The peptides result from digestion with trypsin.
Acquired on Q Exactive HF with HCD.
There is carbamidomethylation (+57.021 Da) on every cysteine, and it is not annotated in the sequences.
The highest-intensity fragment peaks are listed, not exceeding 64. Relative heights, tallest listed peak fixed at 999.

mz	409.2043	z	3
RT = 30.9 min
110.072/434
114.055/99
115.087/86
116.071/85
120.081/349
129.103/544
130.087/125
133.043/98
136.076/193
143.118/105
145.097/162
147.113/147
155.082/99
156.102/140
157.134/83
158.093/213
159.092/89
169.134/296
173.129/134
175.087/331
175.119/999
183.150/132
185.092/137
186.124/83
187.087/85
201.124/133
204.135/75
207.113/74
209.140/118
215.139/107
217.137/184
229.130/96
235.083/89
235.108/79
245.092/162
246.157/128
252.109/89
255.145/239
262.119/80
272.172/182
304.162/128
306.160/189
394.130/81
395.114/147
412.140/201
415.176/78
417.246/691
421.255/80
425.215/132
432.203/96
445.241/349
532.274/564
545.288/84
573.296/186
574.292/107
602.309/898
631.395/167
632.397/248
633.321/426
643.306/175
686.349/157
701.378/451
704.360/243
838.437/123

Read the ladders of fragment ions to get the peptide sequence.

With a charge of 3+, the precursor at m/z 409.2043 amounts to 1224.591 Da as a neutral molecule.

y series, read from the C-terminus, starting from water plus a proton (19.018):
y1 175.119: +156.101 = R
y2 272.172: +97.053 = P
y3 432.203: +160.031 = C(+57.02)
y4 545.288: +113.085 = L/I
y5 602.309: +57.021 = G
y6 701.378: +99.069 = V
y7 838.437: +137.059 = H
Difference between MH+ and the last y ion: 387.16 = residues left unassigned

Result: [387.16 Da]HVGLCPR, incomplete where a mass is shown. L = Leu or Ile.

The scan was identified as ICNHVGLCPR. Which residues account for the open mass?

387.16: IC(cam)N, 387.158 by calculation
Its calculated mass is 1224.586 Da, and the precursor gives 1224.591.

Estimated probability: 99%
Fragment matches:
110.072 → imm. H
133.043 → imm. C(cam)
158.093 → y1-NH3
175.119 → y1
255.145 → y2-NH3
272.172 → y2
412.140 → internal CNH
415.176 → y3-NH3
432.203 → y3
545.288 → y4
602.309 → y5
701.378 → y6
838.437 → y7